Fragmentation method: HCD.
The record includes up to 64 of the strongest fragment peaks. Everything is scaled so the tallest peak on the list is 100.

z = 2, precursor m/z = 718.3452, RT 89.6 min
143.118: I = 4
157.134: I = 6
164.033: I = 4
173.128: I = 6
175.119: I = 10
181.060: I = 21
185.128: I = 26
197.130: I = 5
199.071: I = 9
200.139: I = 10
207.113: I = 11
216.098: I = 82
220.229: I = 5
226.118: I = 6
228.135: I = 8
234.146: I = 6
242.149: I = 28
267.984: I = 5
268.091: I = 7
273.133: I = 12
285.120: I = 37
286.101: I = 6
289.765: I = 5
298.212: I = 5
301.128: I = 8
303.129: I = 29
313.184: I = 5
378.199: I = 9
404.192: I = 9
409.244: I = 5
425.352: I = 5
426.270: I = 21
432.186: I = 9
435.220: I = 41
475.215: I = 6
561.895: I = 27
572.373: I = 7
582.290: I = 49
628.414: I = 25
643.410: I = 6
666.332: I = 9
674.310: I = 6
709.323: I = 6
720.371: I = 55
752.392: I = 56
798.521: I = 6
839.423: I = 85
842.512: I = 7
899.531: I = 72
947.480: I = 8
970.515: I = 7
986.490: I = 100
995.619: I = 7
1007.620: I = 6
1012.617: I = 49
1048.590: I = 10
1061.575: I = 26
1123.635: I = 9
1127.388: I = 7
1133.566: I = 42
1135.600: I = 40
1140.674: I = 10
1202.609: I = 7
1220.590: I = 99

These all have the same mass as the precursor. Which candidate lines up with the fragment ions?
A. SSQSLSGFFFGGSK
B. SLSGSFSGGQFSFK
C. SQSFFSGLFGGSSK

C fits best.

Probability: 99%
Ions assigned:
986.49 y10
1220.59 y12
839.42 y9
216.10 b2
752.39 y8
582.29 y6
1133.57 y11
435.22 y5
285.12 b3-H2O
303.13 b3
199.07 b2-NH3
378.20 y4
432.19 b4-H2O
234.15 y2
286.10 b3-NH3